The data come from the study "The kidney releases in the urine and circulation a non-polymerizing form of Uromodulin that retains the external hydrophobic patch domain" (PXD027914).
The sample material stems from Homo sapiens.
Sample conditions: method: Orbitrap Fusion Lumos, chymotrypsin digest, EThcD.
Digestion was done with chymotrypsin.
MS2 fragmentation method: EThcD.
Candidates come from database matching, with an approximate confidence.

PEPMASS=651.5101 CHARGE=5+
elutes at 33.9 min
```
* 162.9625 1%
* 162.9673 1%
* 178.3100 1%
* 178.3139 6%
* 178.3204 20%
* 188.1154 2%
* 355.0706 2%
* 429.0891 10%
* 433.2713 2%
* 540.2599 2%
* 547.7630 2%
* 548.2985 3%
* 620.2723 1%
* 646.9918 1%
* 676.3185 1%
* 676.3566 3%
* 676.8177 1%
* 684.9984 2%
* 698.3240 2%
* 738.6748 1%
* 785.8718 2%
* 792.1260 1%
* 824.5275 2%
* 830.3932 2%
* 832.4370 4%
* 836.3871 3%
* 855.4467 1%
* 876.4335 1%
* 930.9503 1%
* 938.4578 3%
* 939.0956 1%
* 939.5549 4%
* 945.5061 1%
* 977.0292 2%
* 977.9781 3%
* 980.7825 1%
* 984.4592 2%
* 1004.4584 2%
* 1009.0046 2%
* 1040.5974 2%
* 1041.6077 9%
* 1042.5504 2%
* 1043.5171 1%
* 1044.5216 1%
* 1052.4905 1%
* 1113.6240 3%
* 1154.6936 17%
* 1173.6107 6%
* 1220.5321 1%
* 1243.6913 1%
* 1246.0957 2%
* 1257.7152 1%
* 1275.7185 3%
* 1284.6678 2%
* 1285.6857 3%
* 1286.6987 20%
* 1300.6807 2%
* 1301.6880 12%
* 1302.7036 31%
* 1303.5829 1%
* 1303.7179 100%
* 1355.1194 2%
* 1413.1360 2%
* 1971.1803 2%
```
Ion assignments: {"938.4578": "y17^2+", "855.4467": "z8", "1043.5171": "z10 +ST", "433.2713": "c3 +RMK", "548.2985": "c4 +D", "676.3566": "c5 +Q", "836.3871": "c6 +C[Carbamidomethyl]", "540.2599": "c8^2+ +DK", "620.2723": "c9^2+ +C[Carbamidomethyl]", "698.3240": "c10^2+ +R", "980.7825": "c24^3+", "1004.4584": "c25^3+ +A", "1044.5216": "z10 isotope"}
First choice: RMKDQC[Carbamidomethyl]DKC[Carbamidomethyl]REILSVDC[Carbamidomethyl]STNNPSQAKL
Match probability: 90%
Molecular formula: C129H221N43O47S4
Error: +1.0 ppm
Bonds covered: 11 of 26
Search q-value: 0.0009
Protein's organism: Homo sapiens